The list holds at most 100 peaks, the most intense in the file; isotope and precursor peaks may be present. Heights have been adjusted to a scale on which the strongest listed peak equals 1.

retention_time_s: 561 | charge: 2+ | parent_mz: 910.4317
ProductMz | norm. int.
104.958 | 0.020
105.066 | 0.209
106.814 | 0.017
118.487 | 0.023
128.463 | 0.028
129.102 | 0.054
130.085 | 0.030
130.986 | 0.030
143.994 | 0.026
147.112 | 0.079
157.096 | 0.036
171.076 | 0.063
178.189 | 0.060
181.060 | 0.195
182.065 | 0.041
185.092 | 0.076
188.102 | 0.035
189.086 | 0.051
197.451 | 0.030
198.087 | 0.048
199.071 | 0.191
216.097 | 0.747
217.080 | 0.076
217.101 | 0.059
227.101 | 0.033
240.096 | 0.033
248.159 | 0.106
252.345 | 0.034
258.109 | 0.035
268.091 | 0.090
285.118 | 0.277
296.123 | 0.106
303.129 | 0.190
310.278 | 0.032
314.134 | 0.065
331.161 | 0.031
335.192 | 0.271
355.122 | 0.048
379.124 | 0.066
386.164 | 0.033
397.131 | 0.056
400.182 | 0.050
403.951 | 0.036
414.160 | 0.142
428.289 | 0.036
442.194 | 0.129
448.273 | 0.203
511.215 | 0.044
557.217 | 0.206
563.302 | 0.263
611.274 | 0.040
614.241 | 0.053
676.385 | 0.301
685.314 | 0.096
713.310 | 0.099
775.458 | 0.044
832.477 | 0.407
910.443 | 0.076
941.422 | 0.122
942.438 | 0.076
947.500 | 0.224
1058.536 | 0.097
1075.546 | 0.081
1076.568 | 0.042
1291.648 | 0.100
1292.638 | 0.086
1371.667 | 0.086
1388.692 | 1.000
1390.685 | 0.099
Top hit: SQSEPSEQDGVLDLSTK
Match probability: 99%
Molecular formula: C74H122N20O33; Precursor mass error: +0.3 ppm; Bond coverage: 14 of 16; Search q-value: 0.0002; Measured neutral mass: 1818.849 Da; Stretches of unproven order: S1-Q2, S6-E7
Fragment assignments:
y1-H2O+ 129.102
y1-NH3+ 130.085
y1+ 147.112
GV internal 157.096
ST-H2O internal 171.076
PS internal 185.092
a2+ 188.102
ST internal 189.086
b2-H2O+ 198.087
b2-NH3+ 199.071
b2+ 216.097
SE internal 217.080
b2+ 13C 217.101
EP internal 227.101
EQ-H2O internal 240.096
y2+ 248.159
EQ internal 258.109
b3-H2O+ 285.118
SEP-H2O internal 296.123
b3+ 303.129
SEP internal 314.134
y3+ 335.192
QDGV internal 400.182
b4-H2O+ 414.160
QSEP internal 442.194
y4+ 448.273
b5-H2O+ 511.215
PSEQD internal 557.217
y5+ 563.302
PSEQDG internal 614.241
y6+ 676.385
y7+ 775.458
y8+ 832.477
y9+ 947.500
y10-NH3+ 1058.536
y10+ 1075.546
y12+ 1291.648
y13-NH3+ 1371.667
y13+ 1388.692

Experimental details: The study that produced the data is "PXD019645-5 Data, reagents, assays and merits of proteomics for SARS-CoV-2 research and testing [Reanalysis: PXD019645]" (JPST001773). Proteins were proteolysed with trypsin. Tandem mass spectra were obtained on Orbitrap Fusion Lumos.